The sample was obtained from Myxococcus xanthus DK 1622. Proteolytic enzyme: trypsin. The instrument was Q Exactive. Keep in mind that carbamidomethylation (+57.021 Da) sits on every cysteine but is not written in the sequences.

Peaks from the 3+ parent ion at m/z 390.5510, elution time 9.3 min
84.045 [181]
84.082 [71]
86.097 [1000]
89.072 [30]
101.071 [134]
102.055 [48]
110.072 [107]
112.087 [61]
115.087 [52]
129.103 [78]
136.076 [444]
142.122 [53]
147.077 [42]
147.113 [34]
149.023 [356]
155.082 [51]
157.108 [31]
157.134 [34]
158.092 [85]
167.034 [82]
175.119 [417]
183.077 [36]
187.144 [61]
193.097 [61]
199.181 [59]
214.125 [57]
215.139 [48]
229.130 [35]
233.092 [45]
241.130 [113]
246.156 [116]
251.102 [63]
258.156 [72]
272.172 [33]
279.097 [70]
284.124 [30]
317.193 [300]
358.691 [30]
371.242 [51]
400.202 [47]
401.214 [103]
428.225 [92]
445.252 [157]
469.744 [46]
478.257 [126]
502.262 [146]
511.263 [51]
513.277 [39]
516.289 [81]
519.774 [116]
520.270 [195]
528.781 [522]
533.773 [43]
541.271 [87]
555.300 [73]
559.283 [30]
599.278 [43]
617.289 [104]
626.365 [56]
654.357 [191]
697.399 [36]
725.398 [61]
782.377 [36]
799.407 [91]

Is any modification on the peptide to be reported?
None.

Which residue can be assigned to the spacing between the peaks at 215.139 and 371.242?
For a gap of 156.103, the match is arginine (R), with residue mass 156.101.

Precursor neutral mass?
By the relation M = (m/z − 1.00728) × 3, M is 1168.631 Da.

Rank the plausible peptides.
LTRPGEAQAAR
How sure: near certain

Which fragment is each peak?
y(1) (175.119) | y(2) (246.156) | y(3) (317.193) | y(4) (445.252) | y(5) (516.289) | y(8) (799.407) | y(8)(2+) (400.202) | y(9)(2+) (478.257) | y(10)(2+) (528.781) | b(2) (215.139) | b(3) (371.242) | b(6) (654.357) | b(7) (725.398) | y(1)-18 (157.108) | y(1)-17 (158.092) | y(2)-17 (229.130) | y(4)-17 (428.225) | y(8)-17 (782.377) | y(9)-17(2+) (469.744) | y(10)-18(2+) (519.774) | y(10)-17(2+) (520.270) | a(2) (187.144) | a(6) (626.365) | a(7) (697.399) | int(PG) (155.082) | int(TR) (258.156) | int(PGE) (284.124) | imm(E-18) (84.045) | imm(L/I) (86.097) | imm(Q) (101.071) | imm(E) (102.055) | imm(R-17) (112.087)

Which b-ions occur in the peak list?
b2, b3, b6 and b7.

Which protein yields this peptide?
Polymerase/histidinol phosphatase N-terminal domain-containing protein (MXAN_3697, Q1D639), residues 216 to 226.

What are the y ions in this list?
y1, y2, y3, y4, y5, y8, y9 and y10.

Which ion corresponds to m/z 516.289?
You are looking at y(5) at m/z 516.289, which corresponds to the last 5 residues (AQAAR), charge 1+.